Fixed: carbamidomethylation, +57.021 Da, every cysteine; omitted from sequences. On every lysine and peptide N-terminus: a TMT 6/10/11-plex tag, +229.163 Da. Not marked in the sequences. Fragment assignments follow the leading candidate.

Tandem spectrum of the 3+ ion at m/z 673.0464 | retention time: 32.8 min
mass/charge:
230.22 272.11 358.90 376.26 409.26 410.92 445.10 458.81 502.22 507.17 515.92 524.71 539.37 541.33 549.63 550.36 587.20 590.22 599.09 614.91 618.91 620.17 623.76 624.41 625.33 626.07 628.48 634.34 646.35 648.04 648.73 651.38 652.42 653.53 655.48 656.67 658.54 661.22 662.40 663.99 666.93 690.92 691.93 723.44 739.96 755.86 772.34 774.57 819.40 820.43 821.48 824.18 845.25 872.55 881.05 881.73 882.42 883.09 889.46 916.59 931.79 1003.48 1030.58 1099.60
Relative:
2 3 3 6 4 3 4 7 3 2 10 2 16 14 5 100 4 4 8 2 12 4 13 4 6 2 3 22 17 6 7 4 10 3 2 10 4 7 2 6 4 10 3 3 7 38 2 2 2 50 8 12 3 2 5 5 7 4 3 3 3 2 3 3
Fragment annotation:
ion	m/z
y_1+	376.26
y_5++	410.92
b_5++	515.92
y_2+	539.37
b_6-H3PO4++	550.36
b_7-H3PO4++	599.09
b_8-H3PO4++ or y_3-H2O+	634.34
b_7++	648.04
y_9++	651.38
y_3+	652.42
y_3+ isotope	653.53
b_9-H3PO4++	690.92
y_4+	723.44
b_9++	739.96
y_5+	820.43
y_6-H3PO4+	889.46
b_4+	916.59
y_7-H3PO4+	1003.48
b_5+	1030.58
b_6-H3PO4+	1099.60
Assignment: KETVNS(ph)PAIYK, probability 0.99
Formula: C80[13C]12H153N17[15N]3O27P; Precursor error: -4.5 ppm; Protein: Probable U3 small nucleolar RNA-associated protein 11 (UTP11, Q9Y3A2); Measured neutral mass: 2016.117 Da; Order not shown by the fragments: K1-E2, T3-V4

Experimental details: Source organism: Homo sapiens. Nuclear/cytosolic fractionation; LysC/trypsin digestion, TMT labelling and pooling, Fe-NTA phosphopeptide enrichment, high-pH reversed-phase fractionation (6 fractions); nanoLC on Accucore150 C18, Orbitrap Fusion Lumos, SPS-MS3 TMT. Sample details: strain: HEK293T; material: cells; extract: phosphopeptide enrichment (Fe-NTA); fraction: 6. Protease used: trypsin. The instrument was Orbitrap Fusion Lumos, and the fragmentation method was CID. Fragment masses are of low resolution, good to about 0.5 m/z.